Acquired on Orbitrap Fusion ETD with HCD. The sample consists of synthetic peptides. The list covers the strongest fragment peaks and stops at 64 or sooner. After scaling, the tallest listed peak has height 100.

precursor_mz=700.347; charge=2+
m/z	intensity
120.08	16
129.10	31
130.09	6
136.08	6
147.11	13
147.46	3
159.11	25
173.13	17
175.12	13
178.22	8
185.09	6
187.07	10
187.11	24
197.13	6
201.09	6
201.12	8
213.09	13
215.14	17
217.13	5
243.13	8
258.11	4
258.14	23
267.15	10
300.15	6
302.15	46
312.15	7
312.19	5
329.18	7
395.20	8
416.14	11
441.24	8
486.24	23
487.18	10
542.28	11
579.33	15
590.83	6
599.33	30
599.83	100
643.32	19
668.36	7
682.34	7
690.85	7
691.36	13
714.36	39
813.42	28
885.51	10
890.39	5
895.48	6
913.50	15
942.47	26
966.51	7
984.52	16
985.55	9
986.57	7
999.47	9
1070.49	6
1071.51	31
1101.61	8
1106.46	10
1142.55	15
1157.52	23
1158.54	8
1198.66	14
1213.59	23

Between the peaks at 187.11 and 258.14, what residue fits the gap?
The interval measures 71.03 and matches alanine (A), residue mass 71.04.

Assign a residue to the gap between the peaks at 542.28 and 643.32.
Between the peaks lies a gap of 101.04, matching threonine (T), for which the residue mass is 101.05.

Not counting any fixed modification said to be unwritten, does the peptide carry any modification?
None.

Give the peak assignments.
175.12 y1, 395.20 y3, 542.28 y4, 643.32 y5, 714.36 y6, 813.42 y7, 942.47 y8, 1071.51 y9, 1142.55 y10, 1213.59 y11, 187.11 b2, 258.14 b3, 329.18 b4, 159.11 a2, 300.15 internal EVA, 120.08 immonium F, 136.08 immonium Y

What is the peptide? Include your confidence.
SVAAEEVATFYGR, probability 99%

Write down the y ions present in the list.
y1, y3, y4, y5, y6, y7, y8, y9, y10 and y11.